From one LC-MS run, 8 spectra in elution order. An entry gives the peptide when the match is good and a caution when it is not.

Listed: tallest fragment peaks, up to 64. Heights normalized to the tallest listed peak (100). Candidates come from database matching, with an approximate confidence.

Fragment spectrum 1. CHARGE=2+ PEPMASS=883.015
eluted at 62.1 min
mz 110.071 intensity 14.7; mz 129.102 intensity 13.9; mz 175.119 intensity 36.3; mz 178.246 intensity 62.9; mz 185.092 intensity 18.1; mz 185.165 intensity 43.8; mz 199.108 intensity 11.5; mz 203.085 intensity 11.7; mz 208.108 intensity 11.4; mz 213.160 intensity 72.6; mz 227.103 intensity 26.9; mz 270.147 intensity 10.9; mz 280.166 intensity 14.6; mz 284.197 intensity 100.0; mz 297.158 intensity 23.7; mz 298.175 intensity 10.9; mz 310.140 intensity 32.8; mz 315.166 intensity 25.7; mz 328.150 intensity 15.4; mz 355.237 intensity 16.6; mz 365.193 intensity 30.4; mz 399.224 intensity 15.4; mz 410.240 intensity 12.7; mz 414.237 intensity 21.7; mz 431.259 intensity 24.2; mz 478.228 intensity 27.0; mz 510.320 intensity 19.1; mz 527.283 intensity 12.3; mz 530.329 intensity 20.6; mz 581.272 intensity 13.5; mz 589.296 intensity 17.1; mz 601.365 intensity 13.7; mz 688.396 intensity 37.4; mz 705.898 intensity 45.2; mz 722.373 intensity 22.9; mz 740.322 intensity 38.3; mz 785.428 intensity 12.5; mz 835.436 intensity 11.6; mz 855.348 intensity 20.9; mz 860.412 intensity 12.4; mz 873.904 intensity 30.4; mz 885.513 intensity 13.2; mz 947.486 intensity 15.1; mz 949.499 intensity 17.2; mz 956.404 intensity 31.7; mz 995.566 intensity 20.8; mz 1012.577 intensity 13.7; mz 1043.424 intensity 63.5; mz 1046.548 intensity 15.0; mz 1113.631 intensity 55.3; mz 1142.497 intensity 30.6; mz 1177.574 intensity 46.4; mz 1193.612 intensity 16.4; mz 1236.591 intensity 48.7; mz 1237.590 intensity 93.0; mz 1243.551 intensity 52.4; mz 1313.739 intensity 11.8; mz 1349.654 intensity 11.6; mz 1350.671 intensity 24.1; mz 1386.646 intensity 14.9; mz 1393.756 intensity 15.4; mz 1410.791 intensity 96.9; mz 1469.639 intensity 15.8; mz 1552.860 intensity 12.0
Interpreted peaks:
* 431.259 = y3
* 530.329 = y4
* 601.365 = y5
* 688.396 = y6
* 1012.577 = y9
* 1113.631 = y10
* 1313.739 = y12
* 1410.791 = y13
* 705.898 = y13++
* 1552.860 = y15
* 213.160 = b2
* 284.197 = b3
* 355.237 = b4
* 129.102 = y1-H2O
* 414.237 = y3-NH3
* 1393.756 = y13-NH3
* 185.165 = a2
* 280.166 = PSL-H2O internal
* 298.175 = PSL internal
* 399.224 = PSLT internal
* 527.283 = PSLTQ internal
Rank 1: LVAAPSLTQPVSAVK[+42.0106]NK
Probability: 0.90
Not ruled out: none
Bond coverage: 10 of 16
From protein: glucose-6-phosphate isomerase (Moth_0508, Q2RL51)
Residues: 211-227
Residues the ladder does not order: L1-V2, S6-L7, Q9-V11, K15-K17

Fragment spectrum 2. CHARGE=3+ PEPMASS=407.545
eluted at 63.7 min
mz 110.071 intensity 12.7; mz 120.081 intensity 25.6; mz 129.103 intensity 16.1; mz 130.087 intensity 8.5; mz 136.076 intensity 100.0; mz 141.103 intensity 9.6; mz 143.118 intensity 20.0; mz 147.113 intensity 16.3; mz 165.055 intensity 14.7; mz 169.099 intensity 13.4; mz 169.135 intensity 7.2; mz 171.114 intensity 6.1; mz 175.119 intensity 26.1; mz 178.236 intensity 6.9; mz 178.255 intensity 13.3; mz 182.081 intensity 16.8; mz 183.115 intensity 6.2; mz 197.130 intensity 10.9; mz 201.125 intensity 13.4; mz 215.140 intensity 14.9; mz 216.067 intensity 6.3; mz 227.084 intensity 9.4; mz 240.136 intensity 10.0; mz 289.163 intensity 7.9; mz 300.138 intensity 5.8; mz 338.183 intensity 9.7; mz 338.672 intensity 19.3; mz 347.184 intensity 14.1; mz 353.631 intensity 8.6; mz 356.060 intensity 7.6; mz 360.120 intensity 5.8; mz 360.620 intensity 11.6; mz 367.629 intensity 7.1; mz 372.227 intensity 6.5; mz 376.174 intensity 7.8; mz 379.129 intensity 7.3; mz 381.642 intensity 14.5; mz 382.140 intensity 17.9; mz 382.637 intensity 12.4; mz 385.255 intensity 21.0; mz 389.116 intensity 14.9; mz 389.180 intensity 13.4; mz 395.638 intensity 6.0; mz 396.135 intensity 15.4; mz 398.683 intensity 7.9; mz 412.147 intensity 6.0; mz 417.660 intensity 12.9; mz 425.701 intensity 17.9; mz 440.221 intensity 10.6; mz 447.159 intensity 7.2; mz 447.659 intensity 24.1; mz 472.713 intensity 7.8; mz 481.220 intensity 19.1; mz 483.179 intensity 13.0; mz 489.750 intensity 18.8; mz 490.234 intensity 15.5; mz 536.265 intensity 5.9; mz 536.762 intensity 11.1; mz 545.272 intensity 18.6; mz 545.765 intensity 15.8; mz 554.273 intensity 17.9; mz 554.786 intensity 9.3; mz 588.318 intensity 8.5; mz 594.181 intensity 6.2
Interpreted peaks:
* 147.113 = y1
* 372.227 = y3
* 440.221 = y8++
* 489.750 = y9++
* 554.273 = y10++
* 129.103 = y1-H2O
* 130.087 = y1-NH3
* 545.272 = y10-H2O++
* 545.765 = y10-NH3++
* 215.140 = a2
Rank 1: LEVADIGIPQK + a calcium ion in place of two protons (+37.947 Da) (site open)
Probability: 0.40
Not ruled out: none of these - 0.60

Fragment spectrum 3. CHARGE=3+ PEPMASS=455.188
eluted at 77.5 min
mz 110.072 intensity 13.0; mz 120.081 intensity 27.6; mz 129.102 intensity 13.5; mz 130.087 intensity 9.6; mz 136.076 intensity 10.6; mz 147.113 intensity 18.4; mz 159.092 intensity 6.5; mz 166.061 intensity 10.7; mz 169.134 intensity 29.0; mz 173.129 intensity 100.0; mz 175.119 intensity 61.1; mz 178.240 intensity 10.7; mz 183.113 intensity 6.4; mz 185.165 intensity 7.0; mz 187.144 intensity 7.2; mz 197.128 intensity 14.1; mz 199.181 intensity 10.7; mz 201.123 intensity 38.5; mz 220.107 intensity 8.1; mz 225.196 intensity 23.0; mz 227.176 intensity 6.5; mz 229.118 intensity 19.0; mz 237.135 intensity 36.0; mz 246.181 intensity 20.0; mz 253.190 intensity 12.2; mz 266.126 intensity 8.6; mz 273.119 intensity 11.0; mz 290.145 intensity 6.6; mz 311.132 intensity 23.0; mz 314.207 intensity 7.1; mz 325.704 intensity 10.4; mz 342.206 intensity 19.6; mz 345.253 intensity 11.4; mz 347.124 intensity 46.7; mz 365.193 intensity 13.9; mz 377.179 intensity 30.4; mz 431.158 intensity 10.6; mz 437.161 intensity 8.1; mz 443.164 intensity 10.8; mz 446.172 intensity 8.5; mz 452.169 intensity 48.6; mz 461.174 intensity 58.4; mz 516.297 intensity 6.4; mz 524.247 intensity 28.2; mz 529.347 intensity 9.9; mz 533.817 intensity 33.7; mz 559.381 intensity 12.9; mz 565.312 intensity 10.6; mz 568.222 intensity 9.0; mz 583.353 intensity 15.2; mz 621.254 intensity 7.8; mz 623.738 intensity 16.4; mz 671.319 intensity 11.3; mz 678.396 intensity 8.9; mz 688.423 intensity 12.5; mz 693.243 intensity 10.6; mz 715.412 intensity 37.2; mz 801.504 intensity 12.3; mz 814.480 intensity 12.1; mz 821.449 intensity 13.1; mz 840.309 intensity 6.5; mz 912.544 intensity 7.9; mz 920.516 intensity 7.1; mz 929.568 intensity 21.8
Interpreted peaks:
* 175.119 = y1
* 290.145 = y2
* 377.179 = y3
* 524.247 = y4
* 671.319 = y5
* 461.174 = y7++
* 568.222 = y9++
* 229.118 = b2
* 693.243 = b6
* 840.309 = b7
* 273.119 = y2-NH3
* 452.169 = y7-H2O++
* 623.738 = y10-H2O++
* 201.123 = a2
* 120.081 = immonium F
Rank 1: VEVDPDFFSDR, carrying a calcium ion in place of two protons (+37.947 Da) at an undetermined site
Probability: 0.90
Not ruled out: none

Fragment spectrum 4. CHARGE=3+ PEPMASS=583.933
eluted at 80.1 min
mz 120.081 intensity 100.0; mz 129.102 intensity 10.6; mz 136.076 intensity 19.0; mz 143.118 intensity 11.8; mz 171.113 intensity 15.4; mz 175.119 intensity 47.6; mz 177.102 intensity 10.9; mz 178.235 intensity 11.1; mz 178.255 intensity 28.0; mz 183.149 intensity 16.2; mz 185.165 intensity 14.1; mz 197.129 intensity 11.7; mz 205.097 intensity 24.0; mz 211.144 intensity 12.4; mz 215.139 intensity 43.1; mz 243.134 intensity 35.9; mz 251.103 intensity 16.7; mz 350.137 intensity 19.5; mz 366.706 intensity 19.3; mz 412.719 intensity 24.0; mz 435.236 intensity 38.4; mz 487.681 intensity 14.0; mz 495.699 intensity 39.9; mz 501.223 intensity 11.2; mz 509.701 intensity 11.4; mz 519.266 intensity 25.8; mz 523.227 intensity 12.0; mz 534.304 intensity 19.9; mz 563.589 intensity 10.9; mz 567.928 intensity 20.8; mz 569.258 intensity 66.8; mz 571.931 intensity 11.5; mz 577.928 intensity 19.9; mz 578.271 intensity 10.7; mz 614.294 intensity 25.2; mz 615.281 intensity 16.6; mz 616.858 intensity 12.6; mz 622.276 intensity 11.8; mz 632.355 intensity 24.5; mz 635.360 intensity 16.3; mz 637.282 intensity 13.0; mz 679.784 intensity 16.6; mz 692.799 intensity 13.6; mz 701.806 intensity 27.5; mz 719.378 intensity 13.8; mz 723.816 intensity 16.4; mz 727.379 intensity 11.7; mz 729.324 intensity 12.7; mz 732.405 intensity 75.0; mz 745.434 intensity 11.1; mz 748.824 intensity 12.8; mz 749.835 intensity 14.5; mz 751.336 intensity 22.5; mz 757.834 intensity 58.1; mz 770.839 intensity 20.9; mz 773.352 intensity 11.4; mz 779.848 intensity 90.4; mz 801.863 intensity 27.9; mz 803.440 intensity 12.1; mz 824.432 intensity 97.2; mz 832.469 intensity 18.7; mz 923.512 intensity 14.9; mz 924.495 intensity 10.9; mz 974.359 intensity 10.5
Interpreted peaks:
* 175.119 = y1
* 435.236 = y3
* 534.304 = y4
* 732.405 = y6
* 366.706 = y6++
* 723.816 = y12++
* 773.352 = y13++
* 801.863 = y14++
* 205.097 = b2
* 177.102 = a2
* 577.928 = p-H2O+++
* 120.081 = immonium F
* 136.076 = immonium Y
Rank 1: FGVEVEMSTPTVPYR plus a calcium ion in place of two protons (+37.947 Da), site not determined
Probability: 0.90
Not ruled out: none

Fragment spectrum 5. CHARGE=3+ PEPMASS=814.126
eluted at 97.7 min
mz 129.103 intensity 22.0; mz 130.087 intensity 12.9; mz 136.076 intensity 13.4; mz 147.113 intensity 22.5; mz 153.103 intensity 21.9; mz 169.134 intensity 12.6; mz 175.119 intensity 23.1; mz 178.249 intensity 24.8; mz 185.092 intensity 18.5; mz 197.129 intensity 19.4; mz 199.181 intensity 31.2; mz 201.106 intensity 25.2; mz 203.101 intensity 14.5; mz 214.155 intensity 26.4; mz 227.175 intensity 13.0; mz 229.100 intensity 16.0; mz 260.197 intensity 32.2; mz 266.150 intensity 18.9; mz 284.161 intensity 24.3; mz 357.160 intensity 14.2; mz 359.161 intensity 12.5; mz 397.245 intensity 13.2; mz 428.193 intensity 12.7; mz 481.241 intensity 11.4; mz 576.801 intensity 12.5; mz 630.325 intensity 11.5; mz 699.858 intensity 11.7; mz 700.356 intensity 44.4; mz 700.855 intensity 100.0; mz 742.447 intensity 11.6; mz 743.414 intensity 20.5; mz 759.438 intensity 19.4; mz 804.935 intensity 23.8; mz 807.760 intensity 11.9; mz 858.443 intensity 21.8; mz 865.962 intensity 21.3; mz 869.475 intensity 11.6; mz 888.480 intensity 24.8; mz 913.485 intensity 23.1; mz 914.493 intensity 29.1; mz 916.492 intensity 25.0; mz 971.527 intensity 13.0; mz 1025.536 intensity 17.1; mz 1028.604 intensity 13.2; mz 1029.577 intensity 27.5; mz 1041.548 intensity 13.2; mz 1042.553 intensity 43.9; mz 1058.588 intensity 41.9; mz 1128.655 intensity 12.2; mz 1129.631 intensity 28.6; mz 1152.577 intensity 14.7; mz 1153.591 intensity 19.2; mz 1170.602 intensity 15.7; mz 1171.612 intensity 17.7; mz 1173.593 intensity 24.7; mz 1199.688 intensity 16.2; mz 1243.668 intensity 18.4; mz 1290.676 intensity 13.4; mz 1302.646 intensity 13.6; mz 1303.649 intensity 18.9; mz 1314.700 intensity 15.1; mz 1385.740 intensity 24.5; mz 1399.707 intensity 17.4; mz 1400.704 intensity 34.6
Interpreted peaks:
* 147.113 = y1
* 260.197 = y2
* 1290.676 = y11
* 865.962 = y15++
* 916.492 = y16++
* 1029.577 = y18++
* 197.129 = b2
* 284.161 = b3
* 1041.548 = b19++
* 129.103 = y1-H2O
* 130.087 = y1-NH3
* 266.150 = b3-H2O
* 169.134 = a2
Rank 1: VPSVLLTPIMVDKDNMVQTVIK
Probability: 0.90
Not ruled out: none
Bond coverage: 9 of 21
From protein: D-xylose-binding periplasmic protein (Moth_2022, Q2RGX1)
Residues: 323-344
Residues the ladder does not order: V1-P2, P8-V11, D12-T19

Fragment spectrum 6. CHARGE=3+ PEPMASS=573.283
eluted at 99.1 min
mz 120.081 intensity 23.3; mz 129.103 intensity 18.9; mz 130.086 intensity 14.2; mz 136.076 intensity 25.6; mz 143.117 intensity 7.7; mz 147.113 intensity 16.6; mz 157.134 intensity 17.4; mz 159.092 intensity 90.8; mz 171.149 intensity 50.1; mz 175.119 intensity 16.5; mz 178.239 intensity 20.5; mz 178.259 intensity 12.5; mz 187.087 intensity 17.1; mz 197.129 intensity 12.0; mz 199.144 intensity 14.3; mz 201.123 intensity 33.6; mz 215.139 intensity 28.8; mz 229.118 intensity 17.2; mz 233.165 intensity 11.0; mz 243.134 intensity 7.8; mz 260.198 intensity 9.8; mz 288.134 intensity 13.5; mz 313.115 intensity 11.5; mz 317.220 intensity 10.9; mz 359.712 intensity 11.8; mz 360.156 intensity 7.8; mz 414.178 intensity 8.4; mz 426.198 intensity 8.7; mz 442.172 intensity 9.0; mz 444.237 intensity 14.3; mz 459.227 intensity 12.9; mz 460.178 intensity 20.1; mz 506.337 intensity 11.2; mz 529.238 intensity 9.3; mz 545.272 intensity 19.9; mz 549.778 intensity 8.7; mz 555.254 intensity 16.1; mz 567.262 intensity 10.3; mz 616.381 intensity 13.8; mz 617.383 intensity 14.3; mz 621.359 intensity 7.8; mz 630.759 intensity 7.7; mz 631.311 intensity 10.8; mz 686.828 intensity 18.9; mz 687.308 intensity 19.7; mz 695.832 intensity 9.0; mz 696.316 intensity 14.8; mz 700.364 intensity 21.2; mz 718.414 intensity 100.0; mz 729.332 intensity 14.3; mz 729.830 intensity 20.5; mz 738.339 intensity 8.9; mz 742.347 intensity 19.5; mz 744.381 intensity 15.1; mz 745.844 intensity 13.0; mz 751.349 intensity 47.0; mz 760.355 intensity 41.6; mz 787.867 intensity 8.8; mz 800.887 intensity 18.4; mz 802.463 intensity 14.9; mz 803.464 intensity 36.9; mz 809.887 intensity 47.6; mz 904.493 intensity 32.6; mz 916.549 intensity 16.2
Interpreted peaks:
* 147.113 = y1
* 260.198 = y2
* 317.220 = y3
* 549.778 = y10++
* 631.311 = y11++
* 695.832 = y12++
* 760.355 = y13++
* 809.887 = y14++
* 199.144 = b2
* 129.103 = y1-H2O
* 130.086 = y1-NH3
* 686.828 = y12-H2O++
* 751.349 = y13-H2O++
* 800.887 = y14-H2O++
* 171.149 = a2
* 120.081 = immonium F
* 136.076 = immonium Y
Rank 1: VVEEYPGLFLTDGLK, carrying a calcium ion in place of two protons (+37.947 Da) at an undetermined site
Probability: 0.90
Not ruled out: none
From protein: AAA+ ATPase domain-containing protein (Moth_0638, Q2RKS3)
Residues: 936-950

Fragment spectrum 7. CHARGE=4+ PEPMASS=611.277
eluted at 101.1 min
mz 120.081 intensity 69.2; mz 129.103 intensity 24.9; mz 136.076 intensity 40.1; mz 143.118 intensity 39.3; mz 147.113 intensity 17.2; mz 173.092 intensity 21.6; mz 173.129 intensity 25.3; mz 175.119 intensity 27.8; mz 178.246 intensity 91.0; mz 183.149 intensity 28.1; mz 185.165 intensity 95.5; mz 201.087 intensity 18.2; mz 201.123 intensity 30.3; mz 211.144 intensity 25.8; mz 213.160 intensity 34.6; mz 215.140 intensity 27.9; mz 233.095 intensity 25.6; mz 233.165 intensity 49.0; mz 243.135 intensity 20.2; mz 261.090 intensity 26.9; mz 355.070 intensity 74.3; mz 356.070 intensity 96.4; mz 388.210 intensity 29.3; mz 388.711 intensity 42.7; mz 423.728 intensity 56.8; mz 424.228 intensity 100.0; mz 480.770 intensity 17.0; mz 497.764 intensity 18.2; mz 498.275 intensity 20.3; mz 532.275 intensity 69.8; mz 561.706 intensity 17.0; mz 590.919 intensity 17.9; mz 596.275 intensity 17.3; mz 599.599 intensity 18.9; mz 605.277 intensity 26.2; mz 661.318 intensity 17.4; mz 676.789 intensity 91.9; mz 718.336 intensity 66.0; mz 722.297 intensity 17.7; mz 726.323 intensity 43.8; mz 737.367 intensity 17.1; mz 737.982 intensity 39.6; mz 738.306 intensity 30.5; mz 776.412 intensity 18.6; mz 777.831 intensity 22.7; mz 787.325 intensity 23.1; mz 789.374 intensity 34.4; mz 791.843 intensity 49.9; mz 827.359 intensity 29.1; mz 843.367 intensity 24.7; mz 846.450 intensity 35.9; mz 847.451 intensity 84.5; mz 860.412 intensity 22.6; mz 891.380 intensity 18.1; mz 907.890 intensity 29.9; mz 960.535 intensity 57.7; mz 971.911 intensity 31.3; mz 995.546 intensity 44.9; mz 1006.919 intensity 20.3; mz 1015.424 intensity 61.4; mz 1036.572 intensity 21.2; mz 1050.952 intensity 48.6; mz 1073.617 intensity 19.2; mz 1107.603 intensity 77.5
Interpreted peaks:
* 147.113 = y1
* 532.275 = y5
* 661.318 = y6
* 718.336 = y7
* 789.374 = y8
* 860.412 = y9
* 722.297 = y13++
* 843.367 = y15++
* 907.890 = y16++
* 971.911 = y18++
* 1015.424 = y19++
* 1050.952 = y20++
* 213.160 = b2
* 129.103 = y1-H2O
* 1006.919 = y19-NH3++
* 185.165 = a2
Rank 1: VLEASGAELEWEVMAAGEGAQEK plus a calcium ion in place of two protons (+37.947 Da), site not determined
Probability: 0.90
Not ruled out: none

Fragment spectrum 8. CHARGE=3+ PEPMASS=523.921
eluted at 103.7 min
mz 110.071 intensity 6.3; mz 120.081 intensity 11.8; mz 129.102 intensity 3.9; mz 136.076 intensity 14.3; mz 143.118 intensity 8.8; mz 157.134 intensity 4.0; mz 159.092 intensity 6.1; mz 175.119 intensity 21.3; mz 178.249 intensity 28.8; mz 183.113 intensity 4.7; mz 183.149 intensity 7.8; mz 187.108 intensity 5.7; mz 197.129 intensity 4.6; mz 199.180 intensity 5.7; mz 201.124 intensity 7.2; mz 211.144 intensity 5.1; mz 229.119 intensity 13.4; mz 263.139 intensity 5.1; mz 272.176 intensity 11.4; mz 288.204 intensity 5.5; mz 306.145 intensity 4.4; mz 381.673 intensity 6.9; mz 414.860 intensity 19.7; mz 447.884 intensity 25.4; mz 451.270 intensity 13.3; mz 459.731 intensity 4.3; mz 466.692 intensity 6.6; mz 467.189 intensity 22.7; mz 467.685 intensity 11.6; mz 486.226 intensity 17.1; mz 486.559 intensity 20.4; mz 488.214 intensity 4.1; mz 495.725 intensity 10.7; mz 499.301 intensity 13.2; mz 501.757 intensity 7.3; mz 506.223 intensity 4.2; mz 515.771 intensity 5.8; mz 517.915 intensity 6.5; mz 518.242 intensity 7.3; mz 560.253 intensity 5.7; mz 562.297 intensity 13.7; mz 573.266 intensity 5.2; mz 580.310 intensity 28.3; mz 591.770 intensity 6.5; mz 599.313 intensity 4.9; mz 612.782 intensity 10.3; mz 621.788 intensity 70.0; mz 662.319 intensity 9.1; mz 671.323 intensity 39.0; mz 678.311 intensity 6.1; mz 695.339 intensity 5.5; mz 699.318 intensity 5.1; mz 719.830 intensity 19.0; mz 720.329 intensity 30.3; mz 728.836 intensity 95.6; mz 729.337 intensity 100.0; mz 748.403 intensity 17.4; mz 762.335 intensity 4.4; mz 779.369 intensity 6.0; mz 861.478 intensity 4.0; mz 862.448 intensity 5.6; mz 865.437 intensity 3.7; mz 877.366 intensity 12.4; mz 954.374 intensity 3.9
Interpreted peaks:
* 175.119 = y1
* 288.204 = y2
* 451.270 = y3
* 580.310 = y4
* 695.339 = y5
* 865.437 = y7
* 573.266 = y9++
* 621.788 = y10++
* 414.860 = y10+++
* 671.323 = y11++
* 447.884 = y11+++
* 728.836 = y12++
* 486.226 = y12+++
* 229.119 = b2
* 762.335 = b7
* 562.297 = y4-H2O
* 678.311 = y5-NH3
* 612.782 = y10-H2O++
* 662.319 = y11-H2O++
* 719.830 = y12-H2O++
* 720.329 = y12-NH3++
* 201.124 = a2
* 517.915 = p-H2O+++
* 518.242 = p-NH3+++
* 183.149 = PI-CO internal
* 197.129 = VP internal
* 211.144 = PI internal
* 136.076 = immonium Y
* 486.559 = y12+++ M+1
* 729.337 = y12++ M+1
Rank 1: IDVPIEGLDEYLR, carrying a calcium ion in place of two protons (+37.947 Da) at an undetermined site
Probability: 0.90
Not ruled out: none

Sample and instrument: Organism(s): Moorella thermoacetica ATCC 39073. Conditions of this sample: strain: ATCC 39073. enzyme=trypsin. Data were collected with HCD fragmentation on Orbitrap Fusion Lumos.